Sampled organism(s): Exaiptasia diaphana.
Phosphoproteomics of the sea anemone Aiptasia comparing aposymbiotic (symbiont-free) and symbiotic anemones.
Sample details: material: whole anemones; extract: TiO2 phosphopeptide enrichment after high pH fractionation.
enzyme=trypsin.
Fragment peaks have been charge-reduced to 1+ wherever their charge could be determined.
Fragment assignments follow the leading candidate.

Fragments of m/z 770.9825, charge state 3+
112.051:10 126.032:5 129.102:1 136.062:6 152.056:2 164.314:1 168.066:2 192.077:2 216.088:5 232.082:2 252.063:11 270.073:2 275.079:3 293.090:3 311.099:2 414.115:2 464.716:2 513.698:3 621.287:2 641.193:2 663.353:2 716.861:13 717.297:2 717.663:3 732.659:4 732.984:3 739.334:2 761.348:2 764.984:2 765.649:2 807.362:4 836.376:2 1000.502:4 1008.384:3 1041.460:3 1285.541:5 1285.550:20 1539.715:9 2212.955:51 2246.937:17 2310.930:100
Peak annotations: 513.698 [b8++], 621.287 [y5], 641.193 [b5], 764.984 [precursor-H2O+++], 807.362 [y6], 1008.384 [b8-H2O], 1041.460 [y8], 1285.550 [y10], 2310.930 [precursor]
Candidate peptides:
1) RSS[+79.9663]DDQKEPM[+15.9949]SFWSETER - uncertain, 45%
2) RS[+79.9663]SDDQKEPM[+15.9949]SFWSETER - uncertain, 45%